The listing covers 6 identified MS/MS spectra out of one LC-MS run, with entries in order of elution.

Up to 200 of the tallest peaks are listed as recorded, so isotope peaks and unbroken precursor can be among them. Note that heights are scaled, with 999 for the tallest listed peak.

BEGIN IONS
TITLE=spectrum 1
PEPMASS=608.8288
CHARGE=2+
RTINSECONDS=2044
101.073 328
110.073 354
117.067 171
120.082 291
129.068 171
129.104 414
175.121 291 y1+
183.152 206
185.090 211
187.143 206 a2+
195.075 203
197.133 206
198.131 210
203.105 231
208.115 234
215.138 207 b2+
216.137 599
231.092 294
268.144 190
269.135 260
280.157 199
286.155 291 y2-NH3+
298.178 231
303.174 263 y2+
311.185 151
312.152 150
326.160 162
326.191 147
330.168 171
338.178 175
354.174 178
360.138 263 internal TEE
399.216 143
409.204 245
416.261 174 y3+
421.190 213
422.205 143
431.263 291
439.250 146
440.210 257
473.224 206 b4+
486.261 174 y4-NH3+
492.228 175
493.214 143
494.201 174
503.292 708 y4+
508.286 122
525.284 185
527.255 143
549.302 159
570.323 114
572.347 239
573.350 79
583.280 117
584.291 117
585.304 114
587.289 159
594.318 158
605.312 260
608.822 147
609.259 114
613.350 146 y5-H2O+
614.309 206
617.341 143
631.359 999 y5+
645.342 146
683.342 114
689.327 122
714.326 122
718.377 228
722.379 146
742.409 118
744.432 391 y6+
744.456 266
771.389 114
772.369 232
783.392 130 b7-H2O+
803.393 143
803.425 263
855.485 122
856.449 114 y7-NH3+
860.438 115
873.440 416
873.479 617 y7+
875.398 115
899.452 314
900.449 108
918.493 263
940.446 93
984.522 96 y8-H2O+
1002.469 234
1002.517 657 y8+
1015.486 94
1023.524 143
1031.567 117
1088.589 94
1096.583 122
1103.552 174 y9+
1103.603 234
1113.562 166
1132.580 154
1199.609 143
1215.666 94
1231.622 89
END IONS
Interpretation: LTEELQSLQR
Confidence: 0.99
Elemental formula: C51H89N15O19
Precursor error: -2.4 ppm
Share of listed intensity explained: 28%
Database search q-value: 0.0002
Measured neutral mass: 1215.643 Da

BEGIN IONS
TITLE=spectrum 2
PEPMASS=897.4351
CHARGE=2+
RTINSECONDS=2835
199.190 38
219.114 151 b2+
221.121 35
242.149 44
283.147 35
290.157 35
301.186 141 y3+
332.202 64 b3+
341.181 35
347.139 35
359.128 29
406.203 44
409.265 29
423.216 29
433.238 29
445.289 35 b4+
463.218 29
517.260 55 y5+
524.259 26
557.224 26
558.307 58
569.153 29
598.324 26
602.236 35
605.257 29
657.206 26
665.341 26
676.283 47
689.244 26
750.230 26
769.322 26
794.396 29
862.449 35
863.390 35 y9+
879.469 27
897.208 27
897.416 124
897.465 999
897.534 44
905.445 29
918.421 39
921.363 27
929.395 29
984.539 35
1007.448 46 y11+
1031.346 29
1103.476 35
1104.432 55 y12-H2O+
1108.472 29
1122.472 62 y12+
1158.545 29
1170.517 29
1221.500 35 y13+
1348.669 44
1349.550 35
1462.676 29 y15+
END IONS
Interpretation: FALLQVDSGSGSDSEPGK
Confidence: 0.90
Elemental formula: C76H120N20O30
Precursor error: +4.3 ppm
Share of listed intensity explained: 22%
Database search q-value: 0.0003
Measured neutral mass: 1792.856 Da

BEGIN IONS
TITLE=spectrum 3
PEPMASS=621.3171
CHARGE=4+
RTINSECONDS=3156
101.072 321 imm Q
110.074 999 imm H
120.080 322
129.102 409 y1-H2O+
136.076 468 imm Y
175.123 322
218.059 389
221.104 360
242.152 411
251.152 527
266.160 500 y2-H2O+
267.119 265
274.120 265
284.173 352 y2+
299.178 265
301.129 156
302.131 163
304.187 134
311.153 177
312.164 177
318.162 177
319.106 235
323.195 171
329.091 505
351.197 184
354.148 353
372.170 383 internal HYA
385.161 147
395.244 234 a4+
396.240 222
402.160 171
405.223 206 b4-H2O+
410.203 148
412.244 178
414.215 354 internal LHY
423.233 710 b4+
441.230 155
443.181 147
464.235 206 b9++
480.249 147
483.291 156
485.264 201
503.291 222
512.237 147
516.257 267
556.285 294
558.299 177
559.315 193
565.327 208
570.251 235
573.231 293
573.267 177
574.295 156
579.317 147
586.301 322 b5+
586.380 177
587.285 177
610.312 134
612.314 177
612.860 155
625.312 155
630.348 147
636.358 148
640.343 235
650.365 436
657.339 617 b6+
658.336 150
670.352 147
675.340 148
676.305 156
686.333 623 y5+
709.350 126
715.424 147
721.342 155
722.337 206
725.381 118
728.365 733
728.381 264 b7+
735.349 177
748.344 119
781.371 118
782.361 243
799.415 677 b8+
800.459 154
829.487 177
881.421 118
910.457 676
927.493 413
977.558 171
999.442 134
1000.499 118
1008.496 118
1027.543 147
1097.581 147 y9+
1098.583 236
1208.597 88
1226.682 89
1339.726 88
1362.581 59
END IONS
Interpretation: TALHYAAAQGC(cam)LQAVQLLC(cam)EHK
Confidence: 0.90
Elemental formula: C107H172N32O32S2
Precursor error: +5.5 ppm
Share of listed intensity explained: 31%
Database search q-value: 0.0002
Measured neutral mass: 2481.239 Da

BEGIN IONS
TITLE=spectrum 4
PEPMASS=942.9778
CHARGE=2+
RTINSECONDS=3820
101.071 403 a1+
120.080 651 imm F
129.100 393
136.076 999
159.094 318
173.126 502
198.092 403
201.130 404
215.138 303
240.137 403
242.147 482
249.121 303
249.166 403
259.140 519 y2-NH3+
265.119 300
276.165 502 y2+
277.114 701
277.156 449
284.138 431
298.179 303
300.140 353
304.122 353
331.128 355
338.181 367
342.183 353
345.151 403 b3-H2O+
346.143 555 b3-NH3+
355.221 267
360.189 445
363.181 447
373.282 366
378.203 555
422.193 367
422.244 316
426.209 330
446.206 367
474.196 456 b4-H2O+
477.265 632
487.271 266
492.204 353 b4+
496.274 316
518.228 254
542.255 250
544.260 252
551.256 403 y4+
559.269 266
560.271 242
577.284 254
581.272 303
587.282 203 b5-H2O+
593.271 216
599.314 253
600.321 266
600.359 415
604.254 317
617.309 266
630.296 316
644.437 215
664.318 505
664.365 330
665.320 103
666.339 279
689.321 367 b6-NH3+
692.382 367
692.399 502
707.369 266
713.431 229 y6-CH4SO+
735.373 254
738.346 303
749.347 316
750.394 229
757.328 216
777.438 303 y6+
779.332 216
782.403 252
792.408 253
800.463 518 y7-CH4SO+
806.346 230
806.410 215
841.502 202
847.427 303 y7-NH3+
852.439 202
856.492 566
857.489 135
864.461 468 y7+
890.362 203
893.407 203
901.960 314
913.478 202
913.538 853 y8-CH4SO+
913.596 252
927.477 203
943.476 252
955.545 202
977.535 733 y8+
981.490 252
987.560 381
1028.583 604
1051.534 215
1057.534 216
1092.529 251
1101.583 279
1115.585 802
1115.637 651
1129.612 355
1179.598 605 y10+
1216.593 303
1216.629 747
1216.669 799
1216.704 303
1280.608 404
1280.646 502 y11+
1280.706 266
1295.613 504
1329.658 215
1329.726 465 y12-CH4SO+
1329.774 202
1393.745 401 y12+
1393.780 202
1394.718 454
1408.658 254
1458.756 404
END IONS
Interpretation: QSFELTSDLSILQM(ox)TR
Confidence: 0.99
Elemental formula: C80H133N21O29S
Precursor error: +5.9 ppm
Share of listed intensity explained: 23%
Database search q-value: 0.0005
Measured neutral mass: 1883.941 Da

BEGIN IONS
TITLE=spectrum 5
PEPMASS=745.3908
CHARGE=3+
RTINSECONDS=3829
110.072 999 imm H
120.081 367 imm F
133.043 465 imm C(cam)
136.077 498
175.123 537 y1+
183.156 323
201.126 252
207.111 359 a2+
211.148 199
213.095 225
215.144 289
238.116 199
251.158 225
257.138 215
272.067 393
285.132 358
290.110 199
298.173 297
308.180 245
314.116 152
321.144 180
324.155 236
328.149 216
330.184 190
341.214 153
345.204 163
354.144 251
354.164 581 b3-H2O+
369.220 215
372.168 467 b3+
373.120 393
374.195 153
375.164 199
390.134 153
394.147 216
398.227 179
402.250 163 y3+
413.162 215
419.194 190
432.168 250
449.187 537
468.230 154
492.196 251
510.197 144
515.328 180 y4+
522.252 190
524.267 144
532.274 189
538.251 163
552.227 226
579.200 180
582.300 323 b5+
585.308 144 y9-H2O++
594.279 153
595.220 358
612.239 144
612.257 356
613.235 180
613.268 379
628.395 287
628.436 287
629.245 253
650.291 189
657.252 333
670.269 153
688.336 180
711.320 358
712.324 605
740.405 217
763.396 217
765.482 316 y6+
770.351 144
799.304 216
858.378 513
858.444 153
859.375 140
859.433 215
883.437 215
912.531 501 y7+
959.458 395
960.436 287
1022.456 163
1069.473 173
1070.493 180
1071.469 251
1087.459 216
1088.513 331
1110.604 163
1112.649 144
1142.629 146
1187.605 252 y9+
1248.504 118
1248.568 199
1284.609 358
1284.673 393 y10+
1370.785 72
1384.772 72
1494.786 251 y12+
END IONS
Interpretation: SFHPLASPLPC(cam)DFHLLNLR
Confidence: 0.99
Elemental formula: C103H156N28O26S
Precursor error: +1.8 ppm
Share of listed intensity explained: 25%
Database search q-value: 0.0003
Measured neutral mass: 2233.151 Da

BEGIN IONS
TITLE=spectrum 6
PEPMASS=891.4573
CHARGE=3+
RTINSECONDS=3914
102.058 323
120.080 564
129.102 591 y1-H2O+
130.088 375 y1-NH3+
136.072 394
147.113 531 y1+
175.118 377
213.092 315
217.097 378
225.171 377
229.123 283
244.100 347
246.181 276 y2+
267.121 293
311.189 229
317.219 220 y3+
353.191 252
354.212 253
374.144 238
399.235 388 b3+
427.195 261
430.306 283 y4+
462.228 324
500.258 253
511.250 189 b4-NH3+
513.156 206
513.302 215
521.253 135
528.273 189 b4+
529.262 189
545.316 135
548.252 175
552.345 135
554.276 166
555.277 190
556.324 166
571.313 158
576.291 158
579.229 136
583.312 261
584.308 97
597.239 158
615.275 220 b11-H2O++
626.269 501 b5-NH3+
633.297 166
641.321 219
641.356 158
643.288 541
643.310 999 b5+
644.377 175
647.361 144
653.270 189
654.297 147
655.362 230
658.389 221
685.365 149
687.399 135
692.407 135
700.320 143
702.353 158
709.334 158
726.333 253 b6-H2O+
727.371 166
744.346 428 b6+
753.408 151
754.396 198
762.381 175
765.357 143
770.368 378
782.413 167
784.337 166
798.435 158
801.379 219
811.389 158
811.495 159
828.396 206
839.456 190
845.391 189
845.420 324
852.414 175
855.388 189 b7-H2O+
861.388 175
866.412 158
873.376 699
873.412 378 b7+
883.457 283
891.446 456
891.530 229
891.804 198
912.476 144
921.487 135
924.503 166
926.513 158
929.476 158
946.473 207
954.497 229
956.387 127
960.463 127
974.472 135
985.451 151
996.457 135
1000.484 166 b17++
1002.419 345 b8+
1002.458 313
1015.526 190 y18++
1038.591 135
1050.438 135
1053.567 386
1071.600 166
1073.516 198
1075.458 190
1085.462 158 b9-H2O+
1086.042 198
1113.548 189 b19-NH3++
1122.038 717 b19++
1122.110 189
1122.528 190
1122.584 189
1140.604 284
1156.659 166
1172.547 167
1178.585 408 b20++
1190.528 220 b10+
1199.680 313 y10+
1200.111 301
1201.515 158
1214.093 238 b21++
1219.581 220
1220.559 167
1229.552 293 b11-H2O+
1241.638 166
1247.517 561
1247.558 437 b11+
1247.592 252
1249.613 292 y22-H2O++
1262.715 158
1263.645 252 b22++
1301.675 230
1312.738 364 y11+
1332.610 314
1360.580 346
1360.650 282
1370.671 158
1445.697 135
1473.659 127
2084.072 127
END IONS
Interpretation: RLEEDTEETSGLLEQLRQDLAVK
Confidence: 0.99
Elemental formula: C112H190N32O43
Precursor error: -6.1 ppm
Share of listed intensity explained: 30%
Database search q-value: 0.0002
Measured neutral mass: 2671.350 Da

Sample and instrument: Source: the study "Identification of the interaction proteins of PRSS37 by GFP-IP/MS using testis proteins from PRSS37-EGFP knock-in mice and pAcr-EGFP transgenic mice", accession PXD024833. Sample source (organism): Mus musculus. The study seeks interaction partners of the testis serine protease PRSS37. GFP immunoprecipitations from testis lysates of PRSS37-EGFP knock-in heterozygous mice (three) were compared with those from pAcr-EGFP transgenic mice (three), which served as negative controls for nonspecific binding to anti-GFP beads. Testis lysates immunoprecipitated with anti-GFP mAb magnetic beads; SDS elution, TCA precipitation, reduction/alkylation, trypsin digestion; nanoLC C18 90 min gradient on TripleTOF 5600, IDA mode. The proteins were cleaved with trypsin. MS instrument: TripleTOF 5600.